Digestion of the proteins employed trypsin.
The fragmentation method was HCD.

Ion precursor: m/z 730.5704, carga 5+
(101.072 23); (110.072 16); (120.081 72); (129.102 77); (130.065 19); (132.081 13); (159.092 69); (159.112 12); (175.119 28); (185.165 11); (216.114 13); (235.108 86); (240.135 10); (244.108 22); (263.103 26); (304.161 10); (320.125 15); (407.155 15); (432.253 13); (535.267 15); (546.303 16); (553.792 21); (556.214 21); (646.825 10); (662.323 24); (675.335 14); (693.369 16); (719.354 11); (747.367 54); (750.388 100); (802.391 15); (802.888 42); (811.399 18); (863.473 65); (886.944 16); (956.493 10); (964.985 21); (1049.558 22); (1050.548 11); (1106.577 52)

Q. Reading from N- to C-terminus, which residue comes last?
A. Arginine, i.e. R.

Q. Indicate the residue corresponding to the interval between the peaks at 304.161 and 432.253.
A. Observed difference: 128.092. Matching residue: lysine (K). Residue mass: 128.095.

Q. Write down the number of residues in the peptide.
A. 33 residues.

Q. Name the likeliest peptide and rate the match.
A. DFGSFDKFKEKLTAASVGVQGSGWGWLGFNKER
Certainty: very high, 99%

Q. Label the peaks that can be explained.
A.
750.39	y6
235.11	a2
120.08	imm F
159.09	imm W
863.47	y7
747.37	y13++
1106.58	y9
802.89	y14-NH3++
175.12	y1
263.10	b2
101.07	imm Q
1049.56	y8
244.11	int(GW)
553.79	y9++
964.99	b18++
811.40	y14++
886.94	b16++
546.30	y4
693.37	y5
802.39	y14-H2O++
407.16	b4
320.13	b3
675.34	y11++
432.25	y3
216.11	int(GW-CO)
304.16	y2
646.83	y10++
956.49	b18-NH3++